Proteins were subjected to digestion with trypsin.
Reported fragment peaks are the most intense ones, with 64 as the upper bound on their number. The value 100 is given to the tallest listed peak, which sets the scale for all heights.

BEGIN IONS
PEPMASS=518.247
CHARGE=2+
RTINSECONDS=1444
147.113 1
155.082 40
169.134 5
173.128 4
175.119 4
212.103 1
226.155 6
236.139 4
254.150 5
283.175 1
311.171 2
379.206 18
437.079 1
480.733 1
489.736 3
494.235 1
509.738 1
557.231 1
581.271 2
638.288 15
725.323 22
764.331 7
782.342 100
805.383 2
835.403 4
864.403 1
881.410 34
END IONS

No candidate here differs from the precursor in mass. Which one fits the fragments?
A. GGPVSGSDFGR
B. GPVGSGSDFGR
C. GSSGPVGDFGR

Choice B (GPVGSGSDFGR). Series b and y, matched ions: 9 for A, 12 for B and 4 for C.

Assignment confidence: 99%
Peak assignments: 782.34: y8; 155.08: b2; 881.41: y9; 725.32: y7; 379.21: y3; 638.29: y6; 764.33: y8-H2O; 226.16: a3; 254.15: b3; 236.14: b3-H2O; 175.12: y1; 489.74: y10++; 581.27: y5; 311.17: b4; 509.74: parent-NH3++; 480.73: y10-H2O++; 494.24: y4; 283.18: a4